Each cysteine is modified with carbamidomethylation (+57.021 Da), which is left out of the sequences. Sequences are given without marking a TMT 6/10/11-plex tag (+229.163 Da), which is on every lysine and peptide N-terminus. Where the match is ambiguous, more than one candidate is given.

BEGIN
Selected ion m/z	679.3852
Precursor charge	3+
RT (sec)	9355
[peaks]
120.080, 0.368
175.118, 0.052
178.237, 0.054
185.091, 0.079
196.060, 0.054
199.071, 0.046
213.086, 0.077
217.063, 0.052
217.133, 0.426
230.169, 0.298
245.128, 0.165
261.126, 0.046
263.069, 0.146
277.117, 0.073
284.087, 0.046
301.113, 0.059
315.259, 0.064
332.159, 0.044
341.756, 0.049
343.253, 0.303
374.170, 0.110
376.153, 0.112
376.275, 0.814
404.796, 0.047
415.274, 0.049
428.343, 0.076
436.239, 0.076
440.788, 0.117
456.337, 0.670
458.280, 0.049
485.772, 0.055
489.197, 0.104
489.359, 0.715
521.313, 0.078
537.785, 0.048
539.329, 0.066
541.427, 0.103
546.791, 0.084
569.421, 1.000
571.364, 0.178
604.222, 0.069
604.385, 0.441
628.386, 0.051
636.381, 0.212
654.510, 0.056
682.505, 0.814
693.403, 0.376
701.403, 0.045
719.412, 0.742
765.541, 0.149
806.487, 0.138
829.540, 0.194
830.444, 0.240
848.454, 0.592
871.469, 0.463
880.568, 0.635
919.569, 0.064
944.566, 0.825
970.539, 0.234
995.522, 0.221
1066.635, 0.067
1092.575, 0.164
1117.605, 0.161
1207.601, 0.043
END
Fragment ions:
376.275	y1 +K
489.359	y2 +L
604.385	y3 +D
719.412	y4 +D
848.454	y5 +E
995.522	y6 +F
1092.575	y7 +P
546.791	y7++
1207.601	y8 +D
343.253	b1 +L
456.337	b2 +I
569.421	b3 +I
682.505	b4 +L
829.540	b5 +M[Oxidation]
944.566	b6 +D
701.403	y4-H2O
830.444	y5-H2O
537.785	y7-H2O++
765.541	b5-CH4SO
880.568	b6-CH4SO
315.259	a1
428.343	a2
541.427	a3
654.510	a4
185.091	int DP-CO
213.086	int DP
217.133	int PF-CO
245.128	int PF
261.126	int LM[Oxidation]
263.069	int M[Oxidation]D
277.117	int FE
374.170	int PFE
376.153	int LM[Oxidation]D
489.197	int DPFE
604.222	int PFEDD
120.080	Imm-F
230.169	intact tag
What it could be: {"LIILM[Oxidation]DPFEDDLK": "99%"}
Modified residues: oxidation on M5
Formula: C88[13C]8H156N16[15N]2O27S
From protein: Long-chain-fatty-acid--CoA ligase (ACSL5, A0ABI7W132)
Position in protein: 261-273
Stretches of unproven order: none
Another precursor seems to contribute: DLLGQDVFLIGPPGPLR/3 at m/z 679.40, with y1 175.118, b2 458.280, y5 539.329, b3 571.364, b4 628.386, y6 636.381, y7 693.403, y8 806.487, b6 871.469, y9 919.569, b7 970.539, y10 1066.635, b8 1117.605

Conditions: The origin of the sample is Felis catus. The sample: material: kidney cortex. The protease used was trypsin. The instrument in this experiment was Orbitrap Fusion Lumos.